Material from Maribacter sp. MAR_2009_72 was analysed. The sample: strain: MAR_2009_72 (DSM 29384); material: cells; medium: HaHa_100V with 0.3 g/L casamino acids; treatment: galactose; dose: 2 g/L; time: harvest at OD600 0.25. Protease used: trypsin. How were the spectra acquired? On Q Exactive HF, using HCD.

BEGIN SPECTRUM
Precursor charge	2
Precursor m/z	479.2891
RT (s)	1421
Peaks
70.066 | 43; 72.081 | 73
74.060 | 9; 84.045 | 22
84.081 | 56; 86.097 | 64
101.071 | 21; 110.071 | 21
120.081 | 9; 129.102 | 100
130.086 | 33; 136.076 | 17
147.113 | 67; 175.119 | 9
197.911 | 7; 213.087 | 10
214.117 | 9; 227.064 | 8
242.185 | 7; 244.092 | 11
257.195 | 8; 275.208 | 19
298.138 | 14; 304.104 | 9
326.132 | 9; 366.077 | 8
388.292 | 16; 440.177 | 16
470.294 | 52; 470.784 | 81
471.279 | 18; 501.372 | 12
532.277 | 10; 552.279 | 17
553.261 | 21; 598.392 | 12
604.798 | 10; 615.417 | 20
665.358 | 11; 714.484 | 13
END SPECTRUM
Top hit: QDVNLLKK
Match confidence: firm, 99%
Other possibilities: none in contention
Calculated mass: 956.5655 Da | Precursor mass error: -1.9 ppm | Bonds covered: 6 of 7 | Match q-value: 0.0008 | Measured neutral mass: 956.564 Da | Residues whose order the peaks leave open: Q1-D2
Ion assignments: 129.10 -> y1-H2O | 72.08 -> V immonium | 147.11 -> y1 | 86.10 -> L/I immonium | 84.08 -> K-NH3 immonium | 130.09 -> y1-NH3 | 84.05 -> Q-NH3 immonium | 553.26 -> b5-NH3 | 101.07 -> a1 | 615.42 -> y5 | 275.21 -> y2 | 552.28 -> b5-H2O | 440.18 -> b4-NH3 | 388.29 -> y3 | 714.48 -> y6 | 501.37 -> y4 | 598.39 -> y5-NH3 | 665.36 -> b6-H2O | 244.09 -> b2 | 214.12 -> int(VN) | 326.13 -> b3-NH3 | 257.20 -> y2-H2O | 227.06 -> b2-NH3 | 242.19 -> int(LK)